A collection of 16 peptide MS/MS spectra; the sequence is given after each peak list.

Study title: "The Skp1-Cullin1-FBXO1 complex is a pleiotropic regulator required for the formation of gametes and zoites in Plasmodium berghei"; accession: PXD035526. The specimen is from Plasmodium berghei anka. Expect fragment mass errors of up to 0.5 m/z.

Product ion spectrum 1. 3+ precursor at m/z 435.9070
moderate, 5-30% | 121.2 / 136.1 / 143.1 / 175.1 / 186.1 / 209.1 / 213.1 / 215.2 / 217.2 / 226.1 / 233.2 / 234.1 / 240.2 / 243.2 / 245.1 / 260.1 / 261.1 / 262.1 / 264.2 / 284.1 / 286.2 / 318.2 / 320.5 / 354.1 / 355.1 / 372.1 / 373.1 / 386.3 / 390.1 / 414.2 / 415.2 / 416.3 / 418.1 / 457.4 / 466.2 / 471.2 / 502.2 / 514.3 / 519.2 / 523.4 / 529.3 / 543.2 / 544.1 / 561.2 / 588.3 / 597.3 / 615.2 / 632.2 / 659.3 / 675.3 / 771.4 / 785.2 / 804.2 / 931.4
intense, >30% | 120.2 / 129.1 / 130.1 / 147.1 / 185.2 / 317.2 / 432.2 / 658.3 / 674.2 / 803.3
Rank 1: IFNKEIEN[+0.9840]GIK (confidence 99%)
Modified residues: deamidation on N8
Error: +1.2 ppm
Fragment matches:
m/z 120.2: imm. F
m/z 147.1: y1
m/z 233.2: a2
m/z 260.1: y2
m/z 261.1: b2
m/z 432.2: y4
m/z 466.2: y8++
m/z 523.4: y9++
m/z 561.2: y5
m/z 632.2: b5
m/z 674.2: y6
m/z 675.3: y6 13C
m/z 803.3: y7
m/z 804.2: y7 13C
m/z 931.4: y8

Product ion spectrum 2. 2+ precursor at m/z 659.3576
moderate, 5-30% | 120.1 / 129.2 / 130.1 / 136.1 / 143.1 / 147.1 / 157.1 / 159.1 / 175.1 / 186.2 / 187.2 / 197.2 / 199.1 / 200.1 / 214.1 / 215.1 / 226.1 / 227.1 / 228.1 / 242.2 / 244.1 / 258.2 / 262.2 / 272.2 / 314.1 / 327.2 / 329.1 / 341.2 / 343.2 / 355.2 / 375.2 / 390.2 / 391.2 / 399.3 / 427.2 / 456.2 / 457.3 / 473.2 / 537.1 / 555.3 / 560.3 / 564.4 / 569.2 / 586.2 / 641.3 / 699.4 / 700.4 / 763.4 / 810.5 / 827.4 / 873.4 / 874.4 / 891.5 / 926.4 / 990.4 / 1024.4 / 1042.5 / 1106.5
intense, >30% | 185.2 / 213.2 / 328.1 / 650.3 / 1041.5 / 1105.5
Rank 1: IVDVQILM[+15.9949]NEK (confidence 99%)
Modified residues: oxidation on M8
Error: -0.3 ppm
Fragment matches:
m/z 129.2: y1-H2O
m/z 147.1: y1
m/z 185.2: a2
m/z 213.2: b2
m/z 258.2: y2-H2O
m/z 328.1: b3
m/z 390.2: y3
m/z 399.3: a4
m/z 427.2: b4
m/z 537.1: y4
m/z 555.3: b5
m/z 763.4: y6
m/z 873.4: y7-H2O
m/z 891.5: y7
m/z 990.4: y8
m/z 1105.5: y9
m/z 1106.5: y9 13C

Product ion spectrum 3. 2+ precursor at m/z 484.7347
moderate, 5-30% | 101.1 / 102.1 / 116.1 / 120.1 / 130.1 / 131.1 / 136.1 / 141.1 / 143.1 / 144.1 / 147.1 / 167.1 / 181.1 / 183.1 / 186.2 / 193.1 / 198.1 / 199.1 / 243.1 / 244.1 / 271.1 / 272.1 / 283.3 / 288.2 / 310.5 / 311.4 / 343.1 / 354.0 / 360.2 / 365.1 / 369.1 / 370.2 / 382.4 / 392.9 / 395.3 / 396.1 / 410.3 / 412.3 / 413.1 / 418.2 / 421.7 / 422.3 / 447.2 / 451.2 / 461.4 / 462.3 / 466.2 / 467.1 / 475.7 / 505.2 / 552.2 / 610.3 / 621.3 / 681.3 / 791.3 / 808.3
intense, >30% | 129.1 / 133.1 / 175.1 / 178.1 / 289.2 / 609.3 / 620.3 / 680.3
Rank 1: C[+57.0215]QAGTYIR (confidence 99%)
Modified residues: carbamidomethylation on C1
Error: +0.3 ppm
Fragment matches:
m/z 133.1: a1
m/z 136.1: imm. Y
m/z 175.1: y1
m/z 271.1: b2-H2O or y2-NH3
m/z 272.1: b2-NH3
m/z 288.2: y2
m/z 289.2: b2
m/z 343.1: b3-NH3
m/z 360.2: b3
m/z 451.2: y3
m/z 475.7: p-H2O++
m/z 552.2: y4
m/z 609.3: y5
m/z 610.3: y5 13C
m/z 680.3: y6
m/z 808.3: y7

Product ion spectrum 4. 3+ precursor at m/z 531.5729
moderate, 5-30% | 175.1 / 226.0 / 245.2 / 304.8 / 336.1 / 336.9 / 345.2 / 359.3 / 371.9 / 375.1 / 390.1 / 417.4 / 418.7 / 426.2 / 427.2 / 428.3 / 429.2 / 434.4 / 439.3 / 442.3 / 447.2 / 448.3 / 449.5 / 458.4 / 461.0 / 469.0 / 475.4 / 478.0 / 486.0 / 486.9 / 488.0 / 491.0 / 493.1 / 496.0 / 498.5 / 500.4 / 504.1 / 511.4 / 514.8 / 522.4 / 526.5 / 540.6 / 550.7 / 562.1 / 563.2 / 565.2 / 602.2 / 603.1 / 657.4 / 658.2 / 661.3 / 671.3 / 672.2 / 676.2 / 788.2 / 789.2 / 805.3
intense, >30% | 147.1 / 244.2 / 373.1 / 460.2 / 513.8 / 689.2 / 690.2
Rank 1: DRSENSVEN[+0.9840]TTDPK (confidence 98%)
Modified residues: deamidation on N9
Error: +0.4 ppm
Fragment matches:
m/z 147.1: y1
m/z 244.2: y2
m/z 359.3: y3 or b3
m/z 460.2: y4
m/z 602.2: b5
m/z 661.3: y12++ or a6
m/z 671.3: b6-H2O
m/z 676.2: y6
m/z 689.2: b6
m/z 788.2: b7
m/z 805.3: y7

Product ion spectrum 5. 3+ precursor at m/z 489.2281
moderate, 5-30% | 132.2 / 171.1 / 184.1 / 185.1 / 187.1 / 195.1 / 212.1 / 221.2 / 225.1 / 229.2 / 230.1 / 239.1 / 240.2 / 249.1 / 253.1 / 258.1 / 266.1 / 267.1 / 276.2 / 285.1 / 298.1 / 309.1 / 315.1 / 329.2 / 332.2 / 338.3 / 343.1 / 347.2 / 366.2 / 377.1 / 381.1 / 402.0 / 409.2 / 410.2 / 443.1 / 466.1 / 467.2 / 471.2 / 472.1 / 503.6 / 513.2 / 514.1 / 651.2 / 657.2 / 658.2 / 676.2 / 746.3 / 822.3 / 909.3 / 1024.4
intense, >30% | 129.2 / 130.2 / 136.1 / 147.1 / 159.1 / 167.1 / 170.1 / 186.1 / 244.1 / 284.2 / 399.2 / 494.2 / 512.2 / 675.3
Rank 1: NNNVN[+0.9840]SFYIDHK (confidence 90%)
Modified residues: deamidation on N5
Error: -0.6 ppm
Fragment matches:
m/z 129.2: y1-H2O
m/z 136.1: imm. Y
m/z 147.1: y1
m/z 229.2: b2
m/z 266.1: y2-H2O
m/z 284.2: y2
m/z 315.1: a3
m/z 338.3: y5++
m/z 343.1: b3
m/z 381.1: y3-H2O
m/z 399.2: y3
m/z 494.2: y4-H2O
m/z 512.2: y4
m/z 513.2: y4 13C
m/z 675.3: y5
m/z 909.3: y7
m/z 1024.4: y8

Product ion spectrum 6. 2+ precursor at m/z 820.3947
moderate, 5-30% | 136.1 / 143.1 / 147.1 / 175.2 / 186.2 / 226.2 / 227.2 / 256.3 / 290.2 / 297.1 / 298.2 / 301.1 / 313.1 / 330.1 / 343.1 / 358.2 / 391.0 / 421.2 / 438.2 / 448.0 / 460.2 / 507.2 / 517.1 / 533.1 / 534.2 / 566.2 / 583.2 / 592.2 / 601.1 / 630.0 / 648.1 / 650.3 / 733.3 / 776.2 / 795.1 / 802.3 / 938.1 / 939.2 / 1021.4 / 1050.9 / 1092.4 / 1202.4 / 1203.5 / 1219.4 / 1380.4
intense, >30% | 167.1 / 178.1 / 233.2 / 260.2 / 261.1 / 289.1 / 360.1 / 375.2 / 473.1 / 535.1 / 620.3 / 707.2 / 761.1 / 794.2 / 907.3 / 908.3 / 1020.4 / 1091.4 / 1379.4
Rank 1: FIC[+57.0215]QALLSGC[+57.0215]DDIK (confidence 99%)
Modified residues: carbamidomethylation on C3 and carbamidomethylation on C10
Error: +0.2 ppm
Fragment matches:
m/z 147.1: y1
m/z 233.2: a2
m/z 260.2: y2
m/z 358.2: y3-NH3
m/z 375.2: y3
m/z 421.2: b3
m/z 592.2: a5
m/z 620.3: b5
m/z 650.3: y5
m/z 707.2: y6
m/z 733.3: b6
m/z 776.2: y7-H2O
m/z 794.2: y7
m/z 795.1: y7 13C
m/z 907.3: y8
m/z 908.3: y8 13C
m/z 1020.4: y9
m/z 1021.4: y9 13C
m/z 1091.4: y10
m/z 1092.4: y10 13C
m/z 1219.4: y11
m/z 1379.4: y12

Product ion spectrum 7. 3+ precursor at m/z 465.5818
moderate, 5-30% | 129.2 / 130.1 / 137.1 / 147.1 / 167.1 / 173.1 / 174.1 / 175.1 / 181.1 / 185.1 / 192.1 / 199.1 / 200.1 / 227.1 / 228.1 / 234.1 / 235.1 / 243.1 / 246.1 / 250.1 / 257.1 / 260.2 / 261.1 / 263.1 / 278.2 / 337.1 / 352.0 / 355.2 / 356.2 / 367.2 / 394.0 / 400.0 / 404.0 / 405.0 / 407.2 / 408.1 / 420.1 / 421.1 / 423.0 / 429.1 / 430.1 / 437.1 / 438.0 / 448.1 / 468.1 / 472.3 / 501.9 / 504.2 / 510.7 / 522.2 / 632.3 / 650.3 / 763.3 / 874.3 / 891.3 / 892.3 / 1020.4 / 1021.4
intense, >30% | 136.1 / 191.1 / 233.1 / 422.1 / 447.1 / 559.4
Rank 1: YNPEQIKN[+0.9840]FLK (confidence 99%)
Modified residues: deamidation on N8
Error: -0.4 ppm
Fragment matches:
m/z 136.1: imm. Y
m/z 147.1: y1
m/z 243.1: y2-NH3
m/z 250.1: a2
m/z 260.2: y2
m/z 261.1: b2-NH3
m/z 278.2: b2
m/z 407.2: y3
m/z 437.1: b7++
m/z 501.9: y8-H2O++
m/z 510.7: y8++
m/z 522.2: y4
m/z 559.4: y9++
m/z 632.3: b5
m/z 650.3: y5
m/z 763.3: y6
m/z 891.3: y7
m/z 892.3: y7 13C
m/z 1020.4: y8
m/z 1021.4: y8 13C

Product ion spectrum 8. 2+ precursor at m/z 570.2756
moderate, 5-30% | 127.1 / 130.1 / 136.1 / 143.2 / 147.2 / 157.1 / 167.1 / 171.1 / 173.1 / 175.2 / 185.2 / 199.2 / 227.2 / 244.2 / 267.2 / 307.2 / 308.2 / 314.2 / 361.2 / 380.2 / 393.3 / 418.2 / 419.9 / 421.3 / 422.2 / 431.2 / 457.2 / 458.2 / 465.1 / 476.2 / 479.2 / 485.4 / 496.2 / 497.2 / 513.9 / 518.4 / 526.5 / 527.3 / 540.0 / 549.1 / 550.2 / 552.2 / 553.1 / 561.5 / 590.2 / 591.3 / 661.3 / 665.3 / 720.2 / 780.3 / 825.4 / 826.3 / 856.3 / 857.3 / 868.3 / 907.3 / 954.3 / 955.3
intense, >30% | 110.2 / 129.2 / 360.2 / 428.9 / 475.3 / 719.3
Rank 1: LGIHEDN[+0.9840]ANR (confidence 85%); alternatively LGIHEDNAN[+0.9840]R (confidence 10%)
Modified residues: deamidation on N7
Error: -0.0 ppm
Fragment matches for the leading candidate:
m/z 110.2: imm. H
m/z 143.2: a2
m/z 157.1: y1-H2O
m/z 171.1: b2
m/z 175.2: y1
m/z 360.2: y3
m/z 361.2: y3 13C
m/z 393.3: a4
m/z 421.3: b4
m/z 428.9: y7++
m/z 457.2: y4-H2O
m/z 475.3: y4
m/z 476.2: y4 13C
m/z 485.4: y8++
m/z 513.9: y9++
m/z 550.2: b5
m/z 561.5: p-H2O++
m/z 590.2: y5
m/z 591.3: y5 13C
m/z 665.3: b6
m/z 719.3: y6
m/z 720.2: y6 13C
m/z 780.3: b7
m/z 856.3: y7
m/z 857.3: y7 13C

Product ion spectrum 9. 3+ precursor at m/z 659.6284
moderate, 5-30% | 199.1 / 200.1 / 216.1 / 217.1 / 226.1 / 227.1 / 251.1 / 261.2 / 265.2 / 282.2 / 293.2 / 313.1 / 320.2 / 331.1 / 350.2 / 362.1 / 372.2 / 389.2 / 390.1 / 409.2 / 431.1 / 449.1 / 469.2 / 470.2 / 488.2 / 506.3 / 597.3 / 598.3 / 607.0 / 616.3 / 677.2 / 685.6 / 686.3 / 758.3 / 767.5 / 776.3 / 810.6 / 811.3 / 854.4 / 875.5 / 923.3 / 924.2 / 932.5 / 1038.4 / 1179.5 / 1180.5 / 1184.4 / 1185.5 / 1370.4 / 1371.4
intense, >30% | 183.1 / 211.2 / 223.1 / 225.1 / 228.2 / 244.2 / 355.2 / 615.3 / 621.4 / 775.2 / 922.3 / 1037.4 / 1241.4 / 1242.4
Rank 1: INESYEGFDFC[+57.0215]PEKNK (confidence 99%)
Modified residues: carbamidomethylation on C11
Error: +0.6 ppm
Fragment matches:
m/z 228.2: b2
m/z 261.2: y2
m/z 372.2: y3-NH3
m/z 389.2: y3
m/z 597.3: y5-H2O
m/z 598.3: y5-NH3
m/z 607.0: b5
m/z 615.3: y5
m/z 616.3: y5 13C
m/z 621.4: y10++
m/z 685.6: y11++
m/z 758.3: y6-NH3 or y12-H2O++
m/z 767.5: y12++
m/z 775.2: y6
m/z 811.3: y13++
m/z 875.5: y14++
m/z 922.3: y7
m/z 923.3: y7 13C
m/z 932.5: y15++
m/z 1037.4: y8
m/z 1038.4: y8 13C
m/z 1184.4: y9
m/z 1241.4: y10
m/z 1242.4: y10 13C
m/z 1370.4: y11
m/z 1371.4: y11 13C

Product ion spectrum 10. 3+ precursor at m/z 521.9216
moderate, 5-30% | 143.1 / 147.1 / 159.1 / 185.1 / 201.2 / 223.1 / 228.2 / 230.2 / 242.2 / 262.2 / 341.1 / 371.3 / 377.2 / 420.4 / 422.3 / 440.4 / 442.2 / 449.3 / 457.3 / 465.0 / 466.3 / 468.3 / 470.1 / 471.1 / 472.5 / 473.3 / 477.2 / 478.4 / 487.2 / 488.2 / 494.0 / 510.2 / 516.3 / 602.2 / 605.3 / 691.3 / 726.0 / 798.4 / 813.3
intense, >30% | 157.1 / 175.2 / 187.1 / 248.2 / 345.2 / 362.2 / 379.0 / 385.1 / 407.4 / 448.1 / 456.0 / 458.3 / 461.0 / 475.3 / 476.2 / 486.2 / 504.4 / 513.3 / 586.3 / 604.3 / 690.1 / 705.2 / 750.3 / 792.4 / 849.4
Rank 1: IKEDNN[+0.9840]GSTEINTK (confidence 85%); alternatively IKEDN[+0.9840]NGSTEINTK (confidence 10%)
Modified residues: deamidation on N6
Error: +0.4 ppm
Fragment matches for the leading candidate:
m/z 147.1: y1
m/z 230.2: y2-H2O
m/z 242.2: b2
m/z 248.2: y2
m/z 362.2: y3
m/z 371.3: b3
m/z 475.3: y4
m/z 486.2: b4
m/z 604.3: y5
m/z 605.3: y5 13C
m/z 705.2: y6
m/z 726.0: y13++
m/z 792.4: y7
m/z 849.4: y8

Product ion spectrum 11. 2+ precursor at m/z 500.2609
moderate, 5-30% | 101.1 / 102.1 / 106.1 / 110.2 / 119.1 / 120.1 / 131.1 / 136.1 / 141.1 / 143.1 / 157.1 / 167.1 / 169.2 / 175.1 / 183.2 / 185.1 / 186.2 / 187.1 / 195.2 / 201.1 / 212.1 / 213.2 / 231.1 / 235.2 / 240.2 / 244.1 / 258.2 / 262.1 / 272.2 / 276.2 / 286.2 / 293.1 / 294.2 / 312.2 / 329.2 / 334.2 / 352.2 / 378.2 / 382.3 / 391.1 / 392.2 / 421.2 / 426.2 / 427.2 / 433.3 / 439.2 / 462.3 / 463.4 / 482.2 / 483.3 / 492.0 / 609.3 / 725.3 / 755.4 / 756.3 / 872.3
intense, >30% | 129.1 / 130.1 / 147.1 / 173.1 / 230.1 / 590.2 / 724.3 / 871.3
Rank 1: KFN[+0.9840]GIYEK (confidence 99%)
Modified residues: deamidation on N3
Error: -0.1 ppm
Fragment matches:
m/z 101.1: a1
m/z 129.1: y1-H2O
m/z 136.1: imm. Y
m/z 147.1: y1
m/z 258.2: b2-H2O or y2-H2O
m/z 276.2: y2 or b2
m/z 391.1: b3
m/z 439.2: y3
m/z 609.3: y5
m/z 724.3: y6
m/z 725.3: y6 13C
m/z 871.3: y7
m/z 872.3: y7 13C

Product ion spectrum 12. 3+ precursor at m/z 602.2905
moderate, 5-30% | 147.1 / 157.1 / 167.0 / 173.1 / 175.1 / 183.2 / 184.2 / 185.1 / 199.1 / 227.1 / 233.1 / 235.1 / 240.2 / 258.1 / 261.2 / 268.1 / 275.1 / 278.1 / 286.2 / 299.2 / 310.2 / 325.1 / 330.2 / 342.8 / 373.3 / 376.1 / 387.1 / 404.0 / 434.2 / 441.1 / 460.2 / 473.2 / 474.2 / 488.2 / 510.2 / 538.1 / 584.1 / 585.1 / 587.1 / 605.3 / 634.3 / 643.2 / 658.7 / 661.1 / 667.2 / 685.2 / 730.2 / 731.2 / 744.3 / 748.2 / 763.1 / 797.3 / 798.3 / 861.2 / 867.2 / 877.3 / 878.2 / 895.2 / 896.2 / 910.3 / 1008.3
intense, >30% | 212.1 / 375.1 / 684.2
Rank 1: NC[+57.0215]EKESFILPNYYK (confidence 99%)
Modified residues: carbamidomethylation on C2
Error: -0.3 ppm
Fragment matches:
m/z 147.1: y1
m/z 275.1: b2
m/z 310.2: y2
m/z 342.8: y5++
m/z 375.1: b6++
m/z 404.0: b3
m/z 473.2: y3
m/z 587.1: y4
m/z 643.2: b5-H2O
m/z 661.1: b5
m/z 684.2: y5
m/z 685.2: y5 13C
m/z 730.2: b6-H2O
m/z 748.2: b6
m/z 797.3: y6
m/z 798.3: y6 13C
m/z 877.3: b7-H2O
m/z 895.2: b7
m/z 896.2: b7 13C
m/z 910.3: y7
m/z 1008.3: b8

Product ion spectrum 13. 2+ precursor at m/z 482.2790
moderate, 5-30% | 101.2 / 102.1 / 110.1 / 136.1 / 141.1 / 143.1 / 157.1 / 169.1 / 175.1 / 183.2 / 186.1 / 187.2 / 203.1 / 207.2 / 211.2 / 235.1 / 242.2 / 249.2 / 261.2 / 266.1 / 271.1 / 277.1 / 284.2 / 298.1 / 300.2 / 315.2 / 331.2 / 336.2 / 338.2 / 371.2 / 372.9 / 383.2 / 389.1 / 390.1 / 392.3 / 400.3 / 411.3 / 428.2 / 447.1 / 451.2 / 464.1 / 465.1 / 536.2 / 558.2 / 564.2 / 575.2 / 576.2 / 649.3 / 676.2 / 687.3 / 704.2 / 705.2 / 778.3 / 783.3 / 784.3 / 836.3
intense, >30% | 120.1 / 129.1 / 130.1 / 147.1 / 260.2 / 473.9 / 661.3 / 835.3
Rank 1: KAN[+0.9840]LFQ[+0.9840]LK (confidence 99%)
Modified residues: deamidation on N3 and deamidation on Q6
Error: -0.2 ppm
Fragment matches:
m/z 101.2: a1
m/z 120.1: imm. F
m/z 129.1: y1-H2O
m/z 147.1: y1
m/z 183.2: b2-NH3
m/z 242.2: y2-H2O
m/z 260.2: y2
m/z 298.1: b3-NH3
m/z 315.2: b3
m/z 371.2: y3-H2O
m/z 389.1: y3
m/z 428.2: b4
m/z 536.2: y4
m/z 558.2: b5-NH3
m/z 575.2: b5
m/z 649.3: y5
m/z 687.3: b6-NH3
m/z 704.2: b6
m/z 705.2: b6 13C
m/z 835.3: y7
m/z 836.3: y7 13C

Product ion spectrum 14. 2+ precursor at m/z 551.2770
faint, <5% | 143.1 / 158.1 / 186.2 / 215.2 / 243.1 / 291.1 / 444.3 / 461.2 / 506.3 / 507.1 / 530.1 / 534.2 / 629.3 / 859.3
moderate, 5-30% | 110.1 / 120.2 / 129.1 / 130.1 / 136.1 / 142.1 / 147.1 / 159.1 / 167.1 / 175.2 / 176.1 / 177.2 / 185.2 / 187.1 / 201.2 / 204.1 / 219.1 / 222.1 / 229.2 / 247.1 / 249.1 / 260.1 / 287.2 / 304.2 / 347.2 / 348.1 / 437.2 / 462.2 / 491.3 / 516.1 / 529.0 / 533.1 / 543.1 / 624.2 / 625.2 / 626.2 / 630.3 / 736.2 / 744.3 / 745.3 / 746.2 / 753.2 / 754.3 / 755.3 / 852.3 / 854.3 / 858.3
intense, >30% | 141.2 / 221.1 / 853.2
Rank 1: TFVEYN[+0.9840]SLK (confidence 99%)
Modified residues: deamidation on N6
Error: +0.4 ppm
Fragment matches:
m/z 120.2: imm. F
m/z 129.1: y1-H2O
m/z 136.1: imm. Y
m/z 147.1: y1
m/z 221.1: a2
m/z 243.1: y2-NH3
m/z 249.1: b2
m/z 260.1: y2
m/z 347.2: y3
m/z 444.3: y4-H2O
m/z 462.2: y4
m/z 625.2: y5
m/z 626.2: y5 13C
m/z 754.3: y6
m/z 853.2: y7
m/z 854.3: y7 13C

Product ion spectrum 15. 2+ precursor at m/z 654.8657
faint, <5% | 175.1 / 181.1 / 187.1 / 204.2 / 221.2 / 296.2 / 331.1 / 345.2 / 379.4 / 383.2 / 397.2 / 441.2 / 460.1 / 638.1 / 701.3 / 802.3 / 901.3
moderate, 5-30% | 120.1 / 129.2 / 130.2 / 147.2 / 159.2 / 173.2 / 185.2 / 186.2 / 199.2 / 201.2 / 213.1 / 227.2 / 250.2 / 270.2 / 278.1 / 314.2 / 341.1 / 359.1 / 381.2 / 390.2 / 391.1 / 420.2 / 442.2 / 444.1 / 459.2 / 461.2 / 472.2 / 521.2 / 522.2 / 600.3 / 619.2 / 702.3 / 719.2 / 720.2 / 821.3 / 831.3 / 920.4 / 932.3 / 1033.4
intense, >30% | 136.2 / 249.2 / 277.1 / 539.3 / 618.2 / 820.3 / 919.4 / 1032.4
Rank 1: YILVTTPTC[+57.0215]IK (confidence 99%)
Modified residues: carbamidomethylation on C9
Error: +0.7 ppm
Fragment matches:
m/z 249.2: a2
m/z 277.1: b2
m/z 390.2: b3
m/z 391.1: b3 13C
m/z 420.2: y3
m/z 461.2: a4
m/z 472.2: b4-NH3
m/z 521.2: y4
m/z 600.3: y5-H2O
m/z 618.2: y5
m/z 619.2: y5 13C
m/z 701.3: y6-H2O
m/z 702.3: y6-NH3
m/z 719.2: y6
m/z 720.2: y6 13C
m/z 802.3: y7-H2O
m/z 820.3: y7
m/z 821.3: y7 13C
m/z 901.3: y8-H2O
m/z 919.4: y8
m/z 920.4: y8 13C
m/z 1032.4: y9
m/z 1033.4: y9 13C

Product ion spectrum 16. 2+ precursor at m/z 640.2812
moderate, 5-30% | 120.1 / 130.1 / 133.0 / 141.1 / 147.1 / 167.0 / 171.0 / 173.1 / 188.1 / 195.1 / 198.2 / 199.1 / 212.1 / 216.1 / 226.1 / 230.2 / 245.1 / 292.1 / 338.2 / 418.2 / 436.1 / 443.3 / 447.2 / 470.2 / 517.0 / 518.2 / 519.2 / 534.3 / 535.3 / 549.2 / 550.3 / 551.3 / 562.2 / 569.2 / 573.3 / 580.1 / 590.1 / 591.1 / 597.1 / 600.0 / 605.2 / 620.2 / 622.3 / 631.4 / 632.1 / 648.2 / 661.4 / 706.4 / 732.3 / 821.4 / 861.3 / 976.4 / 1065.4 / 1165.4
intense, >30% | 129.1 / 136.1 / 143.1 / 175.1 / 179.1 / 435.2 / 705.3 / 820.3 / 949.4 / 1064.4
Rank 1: NTDEN[+0.9840]GNVPYR (confidence 98%)
Modified residues: deamidation on N5
Error: +0.1 ppm
Fragment matches:
m/z 136.1: imm. Y
m/z 175.1: y1
m/z 188.1: a2
m/z 199.1: b2-NH3
m/z 216.1: b2
m/z 338.2: y2
m/z 418.2: y3-NH3
m/z 435.2: y3
m/z 436.1: y3 13C
m/z 534.3: y4
m/z 631.4: p-H2O++
m/z 632.1: b6
m/z 648.2: y5
m/z 705.3: y6
m/z 706.4: y6 13C
m/z 820.3: y7
m/z 821.4: y7 13C
m/z 949.4: y8
m/z 1064.4: y9
m/z 1065.4: y9 13C
m/z 1165.4: y10